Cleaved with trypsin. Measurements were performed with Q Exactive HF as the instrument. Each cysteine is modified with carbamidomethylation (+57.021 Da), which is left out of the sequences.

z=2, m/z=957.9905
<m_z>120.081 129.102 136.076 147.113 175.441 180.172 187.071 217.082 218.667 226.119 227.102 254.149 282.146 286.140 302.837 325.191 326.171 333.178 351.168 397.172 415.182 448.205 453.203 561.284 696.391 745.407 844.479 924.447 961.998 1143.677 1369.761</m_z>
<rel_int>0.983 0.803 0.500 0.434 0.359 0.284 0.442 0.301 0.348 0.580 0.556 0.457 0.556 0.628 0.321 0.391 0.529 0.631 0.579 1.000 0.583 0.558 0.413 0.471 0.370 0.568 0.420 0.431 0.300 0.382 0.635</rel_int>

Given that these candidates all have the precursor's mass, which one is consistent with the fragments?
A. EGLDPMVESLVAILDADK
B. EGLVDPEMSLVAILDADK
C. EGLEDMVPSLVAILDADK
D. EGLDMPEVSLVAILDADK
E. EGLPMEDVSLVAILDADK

D (EGLDMPEVSLVAILDADK).

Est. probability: 99%
Peak annotations:
  129.102 y(1)-H2O
  147.113 y(1)
  187.071 b(2)
  227.102 internal PE
  282.146 b(3)-H2O
  286.140 internal GLD
  326.171 internal PEV
  333.178 y(3)
  397.172 b(4)-H2O
  415.182 b(4)
  448.205 y(4)
  561.284 y(5)
  745.407 y(7)
  844.479 y(8)
  1143.677 y(11)
  1369.761 y(13)